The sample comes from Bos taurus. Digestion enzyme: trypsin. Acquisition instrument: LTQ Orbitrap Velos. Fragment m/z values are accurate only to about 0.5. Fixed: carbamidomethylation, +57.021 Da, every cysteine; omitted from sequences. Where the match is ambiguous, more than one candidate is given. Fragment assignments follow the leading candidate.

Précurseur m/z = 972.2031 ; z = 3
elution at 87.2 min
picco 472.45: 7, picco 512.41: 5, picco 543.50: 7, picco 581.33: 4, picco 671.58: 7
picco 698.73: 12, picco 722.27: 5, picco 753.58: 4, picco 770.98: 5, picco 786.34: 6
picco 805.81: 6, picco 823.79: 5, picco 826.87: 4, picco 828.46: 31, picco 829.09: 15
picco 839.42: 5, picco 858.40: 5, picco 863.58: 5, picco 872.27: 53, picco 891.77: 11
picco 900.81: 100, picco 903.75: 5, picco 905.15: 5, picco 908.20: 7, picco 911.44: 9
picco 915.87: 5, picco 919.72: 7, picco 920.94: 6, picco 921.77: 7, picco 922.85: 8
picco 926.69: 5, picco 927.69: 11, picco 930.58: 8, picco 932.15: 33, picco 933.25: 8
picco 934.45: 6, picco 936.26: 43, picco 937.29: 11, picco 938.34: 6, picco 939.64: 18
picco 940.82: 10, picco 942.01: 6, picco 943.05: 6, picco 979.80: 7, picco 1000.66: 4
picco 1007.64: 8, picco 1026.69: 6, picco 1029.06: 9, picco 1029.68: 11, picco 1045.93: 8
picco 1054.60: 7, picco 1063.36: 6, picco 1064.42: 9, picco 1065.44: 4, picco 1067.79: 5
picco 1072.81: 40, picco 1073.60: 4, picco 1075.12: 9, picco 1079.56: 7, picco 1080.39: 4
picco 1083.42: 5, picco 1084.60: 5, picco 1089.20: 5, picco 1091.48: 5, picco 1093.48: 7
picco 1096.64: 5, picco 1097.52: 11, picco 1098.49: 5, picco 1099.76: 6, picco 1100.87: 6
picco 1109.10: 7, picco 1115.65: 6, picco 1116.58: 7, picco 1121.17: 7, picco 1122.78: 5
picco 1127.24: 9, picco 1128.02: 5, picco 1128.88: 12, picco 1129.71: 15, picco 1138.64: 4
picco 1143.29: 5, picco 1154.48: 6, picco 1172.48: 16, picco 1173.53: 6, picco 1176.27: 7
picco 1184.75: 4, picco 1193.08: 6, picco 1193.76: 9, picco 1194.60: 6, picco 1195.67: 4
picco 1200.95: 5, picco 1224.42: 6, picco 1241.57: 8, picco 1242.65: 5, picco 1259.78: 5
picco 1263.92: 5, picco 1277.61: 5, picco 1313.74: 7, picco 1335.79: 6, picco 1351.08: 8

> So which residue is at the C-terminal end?
Residue: arginine (R).

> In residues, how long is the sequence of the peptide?
Number of residues: 29.

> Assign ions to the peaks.
m/z 698.73: y14++
m/z 828.46: y16++ +PY
m/z 872.27: y17++ +S
m/z 900.81: y18++ +G
m/z 936.26: y19++ +A
m/z 1029.06: y21++ +VS
m/z 1072.81: y22++ +S
m/z 1351.08: y27++
m/z 858.40: b8+
m/z 1115.65: b11+ +VSA
m/z 1172.48: b12+ +G
m/z 1259.78: b13+ +S
m/z 922.85: b19++
m/z 939.64: b9-H2O+
m/z 1097.52: b11-H2O+
m/z 1241.57: b13-H2O+
m/z 1128.88: y11+ or y23++
m/z 940.82: b9-H2O+ isotope
m/z 1173.53: b12+ isotope
m/z 1242.65: b13-H2O+ isotope

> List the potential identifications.
TISEVQLSVSAGSPYPAVGSLTVKAPLSR
Confidence: 99%

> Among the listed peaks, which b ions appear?
b8, b11, b12, b13 and b19.

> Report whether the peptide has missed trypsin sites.
1; cleavage was missed after K24.

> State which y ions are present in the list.
y14, y16, y17, y18, y19, y21, y22 and y27.